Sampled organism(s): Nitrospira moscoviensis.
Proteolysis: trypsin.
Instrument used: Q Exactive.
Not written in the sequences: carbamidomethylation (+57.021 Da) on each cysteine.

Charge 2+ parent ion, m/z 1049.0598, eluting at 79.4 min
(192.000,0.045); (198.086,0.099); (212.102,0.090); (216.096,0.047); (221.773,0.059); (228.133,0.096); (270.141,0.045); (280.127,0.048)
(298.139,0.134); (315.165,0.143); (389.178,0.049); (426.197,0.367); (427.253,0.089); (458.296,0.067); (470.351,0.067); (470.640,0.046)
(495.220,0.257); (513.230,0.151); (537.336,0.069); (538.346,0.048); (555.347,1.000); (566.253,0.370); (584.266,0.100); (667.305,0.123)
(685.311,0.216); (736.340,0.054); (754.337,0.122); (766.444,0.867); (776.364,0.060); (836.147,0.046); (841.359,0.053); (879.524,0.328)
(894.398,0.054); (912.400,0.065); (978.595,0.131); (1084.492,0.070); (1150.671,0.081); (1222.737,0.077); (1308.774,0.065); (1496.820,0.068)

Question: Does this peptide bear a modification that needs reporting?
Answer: None.

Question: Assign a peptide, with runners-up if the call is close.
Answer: QSVQSATSSATAVIPNPPTIK
Confidence in the match: 0.99
Alternative assignments: -

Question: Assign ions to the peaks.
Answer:
m/z 458.296: y4
m/z 555.347: y5
m/z 766.444: y7
m/z 879.524: y8
m/z 978.595: y9
m/z 1150.671: y11
m/z 1496.820: y15
m/z 216.096: b2
m/z 315.165: b3
m/z 537.336: y5-18
m/z 198.086: b2-18
m/z 298.139: b3-17
m/z 426.197: b4-17
m/z 513.230: b5-17
m/z 584.266: b6-17
m/z 685.311: b7-17
m/z 212.102: int PN
m/z 228.133: int VQ

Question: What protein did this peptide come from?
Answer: Uncharacterized protein (NITMOv2_3625, A0A0K2GHC7), residues 19 to 39.

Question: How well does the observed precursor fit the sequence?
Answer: The error is -3.0 ppm, given a calculated m/z of 1049.0630.